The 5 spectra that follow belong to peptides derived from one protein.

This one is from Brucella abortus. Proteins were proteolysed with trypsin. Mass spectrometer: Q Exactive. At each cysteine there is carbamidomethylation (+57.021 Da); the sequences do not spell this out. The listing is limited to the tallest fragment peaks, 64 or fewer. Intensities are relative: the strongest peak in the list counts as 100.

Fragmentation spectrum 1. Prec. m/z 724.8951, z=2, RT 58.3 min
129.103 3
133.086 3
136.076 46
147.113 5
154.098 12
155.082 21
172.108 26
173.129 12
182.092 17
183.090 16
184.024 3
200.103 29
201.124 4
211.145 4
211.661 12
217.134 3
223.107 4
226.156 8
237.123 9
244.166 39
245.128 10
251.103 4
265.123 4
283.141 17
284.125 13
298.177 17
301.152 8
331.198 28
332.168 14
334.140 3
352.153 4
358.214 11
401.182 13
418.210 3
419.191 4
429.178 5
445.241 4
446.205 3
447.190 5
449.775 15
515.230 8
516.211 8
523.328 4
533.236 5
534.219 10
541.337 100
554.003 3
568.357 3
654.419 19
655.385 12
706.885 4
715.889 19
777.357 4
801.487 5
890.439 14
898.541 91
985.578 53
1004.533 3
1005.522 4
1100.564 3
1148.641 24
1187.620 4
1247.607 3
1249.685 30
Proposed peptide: QATYSPFLPISPK
P(correct): 0.99
Interpreted peaks: 129.103 y1-H2O, 136.076 imm Y, 147.113 y1, 172.108 a2, 173.129 int(IS-CO), 182.092 b2-H2O, 200.103 b2, 201.124 int(IS), 211.145 int(LP), 217.134 int(PF-CO), 223.107 int(YS-CO), 226.156 y2-H2O, 244.166 y2, 245.128 int(PF), 251.103 int(YS), 283.141 b3-H2O, 284.125 b3-NH3, 298.177 int(PIS), 301.152 b3, 331.198 y3, 334.140 int(TYS-H2O), 352.153 int(TYS), 358.214 int(PFL), 446.205 b4-H2O, 447.190 b4-NH3, 449.775 y8++, 523.328 y5-H2O, 533.236 b5-H2O, 534.219 b5-NH3, 541.337 y5, 654.419 y6, 655.385 int(PFLPIS), 715.889 parent-H2O++, 777.357 b7-H2O, 801.487 y7, 890.439 b8-H2O, 898.541 y8, 985.578 y9, 1148.641 y10, 1187.620 b11-H2O, 1249.685 y11

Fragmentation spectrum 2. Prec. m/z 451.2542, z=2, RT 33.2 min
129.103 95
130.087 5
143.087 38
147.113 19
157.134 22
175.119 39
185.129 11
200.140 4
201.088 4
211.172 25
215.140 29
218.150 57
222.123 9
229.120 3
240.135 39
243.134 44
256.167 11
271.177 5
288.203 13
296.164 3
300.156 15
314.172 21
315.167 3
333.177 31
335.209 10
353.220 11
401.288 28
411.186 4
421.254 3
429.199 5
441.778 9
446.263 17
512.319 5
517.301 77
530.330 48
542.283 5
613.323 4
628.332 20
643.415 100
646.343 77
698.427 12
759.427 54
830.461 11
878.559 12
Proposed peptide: AALEALDAK
P(correct): 0.99
Interpreted peaks: 129.103 y1-H2O, 130.087 y1-NH3, 147.113 y1, 200.140 y2-H2O, 218.150 y2, 256.167 b3, 296.164 int(ALE-H2O), 300.156 int(ALD), 314.172 int(ALE), 315.167 y3-H2O, 333.177 y3, 429.199 int(EALD), 446.263 y4, 517.301 y5, 628.332 y6-H2O, 646.343 y6, 759.427 y7, 830.461 y8

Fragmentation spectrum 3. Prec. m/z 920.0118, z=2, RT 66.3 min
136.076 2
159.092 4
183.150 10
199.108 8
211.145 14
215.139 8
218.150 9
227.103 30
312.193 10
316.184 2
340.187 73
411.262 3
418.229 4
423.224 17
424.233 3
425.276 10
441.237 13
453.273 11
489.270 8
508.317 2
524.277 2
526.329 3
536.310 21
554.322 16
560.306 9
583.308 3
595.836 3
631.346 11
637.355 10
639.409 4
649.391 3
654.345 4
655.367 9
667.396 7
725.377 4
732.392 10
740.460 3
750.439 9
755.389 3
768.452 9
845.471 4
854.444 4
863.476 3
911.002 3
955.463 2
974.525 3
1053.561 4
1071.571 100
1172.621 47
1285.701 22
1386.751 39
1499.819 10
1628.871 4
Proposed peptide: LPEITLTPELTAAAAEAK
P(correct): 0.99
Interpreted peaks: 183.150 a2, 199.108 int(TP), 211.145 b2, 215.139 int(IT), 218.150 y2, 227.103 int(PE), 312.193 a3, 340.187 b3, 418.229 y4, 425.276 a4, 441.237 int(PEIT), 453.273 b4, 489.270 y5, 526.329 a5, 536.310 b5-H2O, 554.322 b5, 560.306 y6, 583.308 int(PELTAA), 631.346 y7, 639.409 a6, 649.391 b6-H2O, 655.367 int(PEITLT), 667.396 b6, 732.392 y8, 740.460 a7, 750.439 b7-H2O, 768.452 b7, 845.471 y9, 863.476 y17++, 911.002 parent-H2O++, 974.525 y10, 1053.561 y11-H2O, 1071.571 y11, 1172.621 y12, 1285.701 y13, 1386.751 y14, 1499.819 y15, 1628.871 y16

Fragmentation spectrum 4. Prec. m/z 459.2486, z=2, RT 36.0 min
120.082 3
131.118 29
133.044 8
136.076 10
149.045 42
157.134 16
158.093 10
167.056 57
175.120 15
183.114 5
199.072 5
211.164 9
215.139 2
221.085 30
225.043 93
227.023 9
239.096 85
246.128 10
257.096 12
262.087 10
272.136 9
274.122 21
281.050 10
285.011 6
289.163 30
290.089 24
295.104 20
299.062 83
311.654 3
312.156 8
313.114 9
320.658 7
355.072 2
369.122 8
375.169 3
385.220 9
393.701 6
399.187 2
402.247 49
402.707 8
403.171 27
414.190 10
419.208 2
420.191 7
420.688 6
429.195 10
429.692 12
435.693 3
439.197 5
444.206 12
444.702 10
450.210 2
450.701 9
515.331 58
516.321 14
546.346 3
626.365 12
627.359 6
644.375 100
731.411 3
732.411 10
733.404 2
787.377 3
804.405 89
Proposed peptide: ICEILGGR
P(correct): 0.99
Interpreted peaks: 133.044 imm C(cam), 158.093 y1-NH3, 175.120 y1, 246.128 a2, 272.136 y3-NH3, 274.122 b2, 289.163 y3, 375.169 a3, 385.220 y4-NH3, 393.701 y7-H2O++, 402.247 y4, 402.707 y7++, 515.331 y5, 626.365 y6-H2O, 644.375 y6, 787.377 y7-NH3, 804.405 y7

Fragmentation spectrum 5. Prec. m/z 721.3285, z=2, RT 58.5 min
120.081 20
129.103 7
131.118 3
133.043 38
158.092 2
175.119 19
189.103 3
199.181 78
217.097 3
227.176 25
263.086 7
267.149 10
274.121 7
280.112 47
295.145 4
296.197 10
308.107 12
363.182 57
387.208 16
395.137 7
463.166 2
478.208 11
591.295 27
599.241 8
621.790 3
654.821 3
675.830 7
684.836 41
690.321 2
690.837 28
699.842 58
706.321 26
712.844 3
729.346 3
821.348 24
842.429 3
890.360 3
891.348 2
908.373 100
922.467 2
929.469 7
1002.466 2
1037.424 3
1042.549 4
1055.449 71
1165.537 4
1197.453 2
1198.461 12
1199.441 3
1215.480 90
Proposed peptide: LICFSDDLDGMR
P(correct): 0.99
Interpreted peaks: 120.081 imm F, 133.043 imm C(cam), 158.092 y1-NH3, 175.119 y1, 199.181 a2, 227.176 b2, 274.121 int(IC), 280.112 int(CF-CO), 308.107 int(CF), 363.182 y3, 387.208 b3, 395.137 int(CFS), 478.208 y4, 591.295 y5, 599.241 y10-H2O++, 706.321 y6, 821.348 y7, 891.348 y8-NH3, 908.373 y8, 1055.449 y9, 1198.461 y10-NH3, 1215.480 y10

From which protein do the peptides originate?
Lysine--tRNA ligase (lysS, Q578R8).

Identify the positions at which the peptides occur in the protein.
LPEITLTPELTAAAAEAK (6-23), LICFSDDLDGMR (88-99), QATYSPFLPISPK (193-205), ICEILGGR (279-286), AALEALDAK (456-464).

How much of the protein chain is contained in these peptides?
Covered: 60 of 551 residues = 11%.